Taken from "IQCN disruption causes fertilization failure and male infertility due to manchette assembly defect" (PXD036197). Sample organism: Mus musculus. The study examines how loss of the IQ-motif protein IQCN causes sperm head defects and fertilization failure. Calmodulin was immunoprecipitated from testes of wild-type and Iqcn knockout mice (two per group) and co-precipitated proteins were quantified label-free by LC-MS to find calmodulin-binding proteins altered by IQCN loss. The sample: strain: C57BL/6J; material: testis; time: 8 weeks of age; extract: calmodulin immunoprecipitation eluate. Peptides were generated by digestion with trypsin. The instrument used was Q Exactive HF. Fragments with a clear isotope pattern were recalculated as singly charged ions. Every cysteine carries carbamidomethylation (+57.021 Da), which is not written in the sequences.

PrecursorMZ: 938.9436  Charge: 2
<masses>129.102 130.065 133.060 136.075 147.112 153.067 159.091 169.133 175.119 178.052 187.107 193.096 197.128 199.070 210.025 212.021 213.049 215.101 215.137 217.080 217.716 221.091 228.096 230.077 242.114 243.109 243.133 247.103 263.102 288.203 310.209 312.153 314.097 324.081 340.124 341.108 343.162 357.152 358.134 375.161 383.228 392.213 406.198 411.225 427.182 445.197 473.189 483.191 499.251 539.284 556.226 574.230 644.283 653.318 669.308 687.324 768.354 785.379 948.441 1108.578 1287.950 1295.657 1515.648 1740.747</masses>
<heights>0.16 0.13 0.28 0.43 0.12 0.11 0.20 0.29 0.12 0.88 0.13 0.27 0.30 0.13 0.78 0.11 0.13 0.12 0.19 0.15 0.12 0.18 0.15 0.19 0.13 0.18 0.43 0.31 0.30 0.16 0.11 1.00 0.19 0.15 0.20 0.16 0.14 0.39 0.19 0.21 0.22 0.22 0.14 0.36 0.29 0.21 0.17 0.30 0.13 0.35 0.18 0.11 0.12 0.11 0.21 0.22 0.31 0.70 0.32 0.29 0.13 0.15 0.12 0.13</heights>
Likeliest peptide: LEDDTILEYPVDVQNN
Confidence: 99%
Precursor mass error: -0.6 ppm; Matched intensity: 44%; Bond coverage: 9 of 15; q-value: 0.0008; From protein: Unconventional myosin-Vb (Myo5b, P21271); Species: Mus musculus; Neutral mass: 1875.873 Da; Residues whose order the peaks leave open: L1-E2, L7-E8, P10-V13
Ions assigned: 133.060 y1; 136.075 Y immonium; 215.137 a2; 230.077 y2-NH3; 243.133 b2; 247.103 y2; 312.153 internal PVD; 343.162 internal DVQ; 357.152 y3-H2O; 358.134 y3-NH3; 375.161 y3; 406.198 internal LEY; 411.225 internal PVDV; 473.189 b4; 539.284 internal PVDVQ; 556.226 b5-H2O; 574.230 b5; 669.308 b6-H2O; 687.324 b6; 768.354 y7-NH3; 785.379 y7; 948.441 y8